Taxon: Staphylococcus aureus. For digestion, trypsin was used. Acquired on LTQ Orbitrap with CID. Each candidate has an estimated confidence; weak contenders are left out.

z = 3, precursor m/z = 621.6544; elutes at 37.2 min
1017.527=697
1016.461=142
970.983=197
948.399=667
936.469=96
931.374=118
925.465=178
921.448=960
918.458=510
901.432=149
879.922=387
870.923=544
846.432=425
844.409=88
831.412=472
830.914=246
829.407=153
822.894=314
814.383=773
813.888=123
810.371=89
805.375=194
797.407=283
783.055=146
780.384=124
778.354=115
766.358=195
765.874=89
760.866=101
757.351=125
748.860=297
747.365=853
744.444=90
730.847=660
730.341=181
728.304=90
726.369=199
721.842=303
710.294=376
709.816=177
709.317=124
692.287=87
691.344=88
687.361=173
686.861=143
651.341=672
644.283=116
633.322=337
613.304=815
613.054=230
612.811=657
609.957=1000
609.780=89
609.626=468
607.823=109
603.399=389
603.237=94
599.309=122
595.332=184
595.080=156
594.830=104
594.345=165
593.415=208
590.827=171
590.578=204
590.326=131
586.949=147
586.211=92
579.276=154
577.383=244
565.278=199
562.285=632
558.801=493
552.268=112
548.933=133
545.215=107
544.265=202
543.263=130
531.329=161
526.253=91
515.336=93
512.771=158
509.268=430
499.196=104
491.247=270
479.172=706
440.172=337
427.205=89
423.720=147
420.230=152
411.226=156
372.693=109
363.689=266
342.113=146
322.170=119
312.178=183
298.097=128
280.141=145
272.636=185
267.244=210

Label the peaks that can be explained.
y4 491.247 | y5 562.285 | y6 633.322 | y7 747.365 | y8 846.432 | y8^2 423.720 | b6 692.287 | b7 805.375 | b8 918.458 | b9 1017.527 | y7-NH3 730.341 | y8-NH3 829.407 | y15-H2O^2 830.914 | y15-NH3^2 831.412 | b8-NH3 901.432

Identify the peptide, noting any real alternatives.
LADDNYLLVVNAANTEK - firm